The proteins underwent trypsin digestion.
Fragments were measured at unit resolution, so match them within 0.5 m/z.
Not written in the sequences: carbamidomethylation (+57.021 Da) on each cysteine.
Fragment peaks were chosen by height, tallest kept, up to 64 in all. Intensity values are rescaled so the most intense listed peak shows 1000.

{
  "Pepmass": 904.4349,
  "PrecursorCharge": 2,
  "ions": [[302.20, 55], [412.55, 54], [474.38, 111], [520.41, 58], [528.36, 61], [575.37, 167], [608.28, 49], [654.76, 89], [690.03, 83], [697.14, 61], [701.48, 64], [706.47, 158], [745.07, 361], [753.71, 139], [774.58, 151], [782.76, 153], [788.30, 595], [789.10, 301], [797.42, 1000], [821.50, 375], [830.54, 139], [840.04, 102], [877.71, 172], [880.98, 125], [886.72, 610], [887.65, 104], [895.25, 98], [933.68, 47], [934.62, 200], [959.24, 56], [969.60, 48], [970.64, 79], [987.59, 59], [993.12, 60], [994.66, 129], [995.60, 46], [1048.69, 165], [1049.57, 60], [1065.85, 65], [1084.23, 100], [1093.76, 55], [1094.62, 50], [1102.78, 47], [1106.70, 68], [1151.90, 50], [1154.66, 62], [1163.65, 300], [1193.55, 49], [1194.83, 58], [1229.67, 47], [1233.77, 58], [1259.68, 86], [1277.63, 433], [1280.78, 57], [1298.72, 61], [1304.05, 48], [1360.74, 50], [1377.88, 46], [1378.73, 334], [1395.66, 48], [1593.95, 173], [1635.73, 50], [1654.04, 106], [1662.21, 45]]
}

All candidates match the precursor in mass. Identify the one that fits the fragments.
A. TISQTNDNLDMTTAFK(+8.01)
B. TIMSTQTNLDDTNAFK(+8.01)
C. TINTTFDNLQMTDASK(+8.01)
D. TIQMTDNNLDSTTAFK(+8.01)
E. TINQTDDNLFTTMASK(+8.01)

It is A, TISQTNDNLDMTTAFK(+8.01). How many b and y ions match? 18 for A, 5 for B, 7 for C, 8 for D and 4 for E.

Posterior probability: 99%
Annotated peaks: 474.38 is y4; 575.37 is y5; 690.03 is y12 2+; 706.47 is y6; 745.07 is y13-H2O 2+; 797.42 is y14 2+; 821.50 is y7; 934.62 is y8; 969.60 is b9-H2O; 970.64 is b9-NH3; 987.59 is b9; 1048.69 is y9; 1049.57 is y9 isotope; 1102.78 is b10; 1163.65 is y10; 1233.77 is b11; 1259.68 is y11-H2O; 1277.63 is y11; 1360.74 is y12-H2O; 1378.73 is y12; 1593.95 is y14; 1635.73 is b15-H2O; 1654.04 is b15